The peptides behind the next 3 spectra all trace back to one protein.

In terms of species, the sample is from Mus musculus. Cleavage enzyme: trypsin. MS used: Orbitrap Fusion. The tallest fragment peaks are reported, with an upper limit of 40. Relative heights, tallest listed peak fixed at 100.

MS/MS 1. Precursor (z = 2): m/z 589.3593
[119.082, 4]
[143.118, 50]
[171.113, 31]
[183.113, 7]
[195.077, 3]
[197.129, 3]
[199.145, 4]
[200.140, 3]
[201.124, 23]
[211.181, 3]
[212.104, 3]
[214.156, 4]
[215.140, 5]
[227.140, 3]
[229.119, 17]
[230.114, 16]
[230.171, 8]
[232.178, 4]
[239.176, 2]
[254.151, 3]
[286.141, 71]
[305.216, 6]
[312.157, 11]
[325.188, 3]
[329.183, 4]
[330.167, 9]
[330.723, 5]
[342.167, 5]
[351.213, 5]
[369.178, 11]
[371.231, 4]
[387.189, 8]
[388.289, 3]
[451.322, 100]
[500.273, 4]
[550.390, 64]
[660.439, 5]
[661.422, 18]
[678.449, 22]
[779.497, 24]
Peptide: GIDLTQVK[TMTpro] (confident)
What each peak is: y1 = 451.322; y2 = 550.390; y3 = 678.449; y4 = 779.497; b2 = 171.113; b3 = 286.141; b5 = 500.273; y3-18 = 660.439; y3-17 = 661.422; a2 = 143.118; int LT-18 = 197.129; int ID-28 = 201.124; int TQ-18 = 212.104; int LT = 215.140; int ID = 229.119; int TQ = 230.114; int DLT-18 = 312.157; int TQV = 329.183; int DLT = 330.167; cleaved tag = 305.216

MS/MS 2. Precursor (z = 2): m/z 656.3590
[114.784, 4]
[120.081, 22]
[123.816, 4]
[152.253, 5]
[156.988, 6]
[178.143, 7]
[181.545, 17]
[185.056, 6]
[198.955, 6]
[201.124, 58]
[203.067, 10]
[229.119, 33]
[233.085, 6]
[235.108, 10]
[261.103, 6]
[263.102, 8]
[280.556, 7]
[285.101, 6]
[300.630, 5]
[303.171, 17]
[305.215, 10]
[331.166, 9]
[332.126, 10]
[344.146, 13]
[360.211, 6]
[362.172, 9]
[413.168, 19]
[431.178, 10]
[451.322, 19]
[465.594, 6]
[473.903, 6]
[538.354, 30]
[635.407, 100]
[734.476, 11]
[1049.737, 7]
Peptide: DIDSFVPSK[TMTpro] (confident)
What each peak is: y1 = 451.322; y2 = 538.354; y3 = 635.407; y4 = 734.476; b2 = 229.119; b3 = 344.146; b4 = 431.178; b4-18 = 413.168; a2 = 201.124; int DS-18 = 185.056; int DS = 203.067; int SF = 235.108; immonium F = 120.081; cleaved tag = 305.215

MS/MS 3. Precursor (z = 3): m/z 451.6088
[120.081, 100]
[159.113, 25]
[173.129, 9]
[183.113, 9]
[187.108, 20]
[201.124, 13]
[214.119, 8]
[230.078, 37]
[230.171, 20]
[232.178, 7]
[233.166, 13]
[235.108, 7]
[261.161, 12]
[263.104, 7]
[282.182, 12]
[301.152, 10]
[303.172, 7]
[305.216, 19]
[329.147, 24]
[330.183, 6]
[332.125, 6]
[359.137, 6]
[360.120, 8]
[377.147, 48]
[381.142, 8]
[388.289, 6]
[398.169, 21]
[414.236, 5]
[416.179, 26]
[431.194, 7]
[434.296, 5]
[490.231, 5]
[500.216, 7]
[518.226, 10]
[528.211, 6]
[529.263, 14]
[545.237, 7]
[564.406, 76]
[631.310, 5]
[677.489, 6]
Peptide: ISVNDFIIK[TMTpro] (confident)
What each peak is: y2 = 564.406; y3 = 677.489; b2 = 201.124; b4 = 414.236; b5 = 529.263; y1-17 = 434.296; b2-18 = 183.113; b3-18 = 282.182; a2 = 173.129; int SVN = 301.152; int VND = 329.147; int NDF = 377.147; int SVND = 416.179; int NDFI = 490.231; immonium F = 120.081; cleaved tag = 305.216

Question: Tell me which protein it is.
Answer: Dihydrolipoyllysine-residue acetyltransferase component of pyruvate dehydrogenase complex, mitochondrial (Dlat, Q8BMF4).

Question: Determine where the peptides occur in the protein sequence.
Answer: GIDLTQVK (364-371), DIDSFVPSK (383-391), ISVNDFIIK (469-477).

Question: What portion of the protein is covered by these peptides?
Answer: 4% of the sequence (26 out of 642 residues).